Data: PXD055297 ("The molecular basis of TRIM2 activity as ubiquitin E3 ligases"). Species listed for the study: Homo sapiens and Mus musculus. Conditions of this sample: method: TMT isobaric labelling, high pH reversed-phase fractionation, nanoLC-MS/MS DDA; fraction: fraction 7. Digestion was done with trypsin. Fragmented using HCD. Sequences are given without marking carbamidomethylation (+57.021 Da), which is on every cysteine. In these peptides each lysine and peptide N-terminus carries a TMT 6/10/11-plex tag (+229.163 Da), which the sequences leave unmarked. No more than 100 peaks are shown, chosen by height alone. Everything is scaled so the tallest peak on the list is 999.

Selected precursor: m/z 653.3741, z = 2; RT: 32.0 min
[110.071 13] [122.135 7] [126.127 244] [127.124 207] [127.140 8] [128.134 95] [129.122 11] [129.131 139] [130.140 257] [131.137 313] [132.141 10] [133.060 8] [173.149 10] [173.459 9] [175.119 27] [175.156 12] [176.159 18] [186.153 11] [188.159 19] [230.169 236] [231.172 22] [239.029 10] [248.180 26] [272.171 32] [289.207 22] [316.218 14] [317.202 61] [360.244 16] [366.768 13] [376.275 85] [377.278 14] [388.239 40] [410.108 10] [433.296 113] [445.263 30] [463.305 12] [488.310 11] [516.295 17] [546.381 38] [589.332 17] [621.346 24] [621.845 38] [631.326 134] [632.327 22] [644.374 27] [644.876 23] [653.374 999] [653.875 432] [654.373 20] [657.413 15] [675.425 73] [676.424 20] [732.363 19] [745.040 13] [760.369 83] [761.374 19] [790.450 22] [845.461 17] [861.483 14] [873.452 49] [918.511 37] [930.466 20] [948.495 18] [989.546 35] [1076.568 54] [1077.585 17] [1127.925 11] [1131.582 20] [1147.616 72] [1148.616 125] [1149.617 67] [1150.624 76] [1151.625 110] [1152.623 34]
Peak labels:
p^2+: 653.374
p^2+ isotope: 653.875
reporter ion: 131.137
reporter ion: 130.140
reporter ion: 126.127
whole tag: 230.169
reporter ion: 127.124
reporter ion: 129.131
b5: 631.326
y2: 433.296
reporter ion: 128.134
y1: 376.275
b6: 760.369
y4: 675.425
b1: 317.202
b7: 873.452
b2: 388.239
y3: 546.381
y7: 918.511
y8: 989.546
b3: 445.263
p-H2O^2+: 644.374
p-H2O^2+ isotope: 644.876
a1: 289.207
whole tag isotope: 231.172
b5 isotope: 632.327
y5: 790.450
y4 isotope: 676.424
b8: 930.466
p^2+ 2nd isotope: 654.373
b6 isotope: 761.374
b4: 516.295
a7: 845.461
a2: 360.244
y4-H2O: 657.413
y1 isotope: 377.278
y6: 861.483
reporter ion isotope: 132.141
reporter ion: 127.140
Possible sequences:
1. SAGADEIGK (99%)
Modified residues: only the fixed ones | Molecular formula: C50[13C]8H98N12[15N]2O19 | Theoretical neutral mass: 1304.7342 Da | Backbone bonds with an ion: 8 of 8 | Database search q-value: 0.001 | Protein match: DAZ-associated protein 1 (Dazap1, Q9JII5) | Organism: Mus musculus | Measured neutral mass: 1304.734 Da | Cleavage: one end was not made by the enzyme | Residues the ladder does not order: none